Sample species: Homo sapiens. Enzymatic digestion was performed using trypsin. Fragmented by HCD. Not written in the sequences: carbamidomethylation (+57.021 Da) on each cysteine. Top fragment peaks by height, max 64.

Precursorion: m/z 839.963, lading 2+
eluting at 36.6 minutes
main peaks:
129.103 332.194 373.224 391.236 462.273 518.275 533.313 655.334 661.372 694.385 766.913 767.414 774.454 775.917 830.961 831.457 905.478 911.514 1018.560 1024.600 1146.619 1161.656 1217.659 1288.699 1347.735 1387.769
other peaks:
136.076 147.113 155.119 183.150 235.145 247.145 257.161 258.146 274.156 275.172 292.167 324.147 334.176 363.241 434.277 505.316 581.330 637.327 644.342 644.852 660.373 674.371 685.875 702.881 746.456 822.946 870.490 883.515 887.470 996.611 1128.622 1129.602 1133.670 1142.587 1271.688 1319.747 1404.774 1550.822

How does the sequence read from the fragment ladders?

The precursor has m/z 839.963 and charge 2+, which gives a neutral mass of 1677.911 Da.

y ladder, read from the C-terminal end, beginning with water plus a proton (19.018):
y1 147.113: +128.095 = K
y2 275.172: +128.059 = Q
y3 332.194: +57.022 = G
y4 518.275: +186.081 = W
y5 655.334: +137.059 = H
y7 905.478: +250.144 = a gap that fits H + L/I (order open)
y8 1018.560: +113.082 = L/I
y9 1146.619: +128.059 = Q
y10 1217.659: +71.040 = A
y11 1288.699: +71.040 = A
y12 1387.769: +99.070 = V
y13 1550.822: +163.053 = Y
Gap between the last y ion and the whole peptide (MH+): 128.10 = K

Beginning at a proton (1.007), read the b ions from the N-terminus:
b2 292.167: +291.160 = a gap that fits K + Y (order open)
b3 391.236: +99.069 = V
b4 462.273: +71.037 = A
b5 533.313: +71.040 = A
b6 661.372: +128.059 = Q
b7 774.454: +113.082 = L/I
b8 911.514: +137.060 = H
b9 1024.600: +113.086 = L/I
b10 1161.656: +137.056 = H
b11 1347.735: +186.079 = W
From the final b ion to the full peptide (MH+, water subtracted): 313.17 = unidentified residues

So the match is KYVAAQLHLHWGQK, and its mass works out to 1677.910 Da. These steps cannot tell L from I.

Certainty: confident, 99%
Identified fragments:
129.103	y1-H2O
136.076	immonium Y
147.113	y1
257.161	y2-H2O
258.146	y2-NH3
274.156	b2-H2O
275.172	y2
292.167	b2
324.147	int HW
332.194	y3
334.176	int YVA
363.241	a3
373.224	b3-H2O
391.236	b3
434.277	a4
462.273	b4
505.316	a5
518.275	y4
533.313	b5
581.330	b10^2+
644.342	b6-NH3
644.852	y11^2+
655.334	y5
661.372	b6
674.371	b11^2+
685.875	y12-NH3^2+
694.385	y12^2+
702.881	b12^2+
746.456	a7
766.913	b13^2+
767.414	b13^2+ M+1
774.454	b7
775.917	y13^2+
830.961	precursor-H2O^2+
831.457	precursor-NH3^2+
883.515	a8
905.478	y7
911.514	b8
1018.560	y8
1024.600	b9
1129.602	y9-NH3
1146.619	y9
1161.656	b10
1217.659	y10
1288.699	y11
1319.747	a11
1347.735	b11
1387.769	y12
1550.822	y13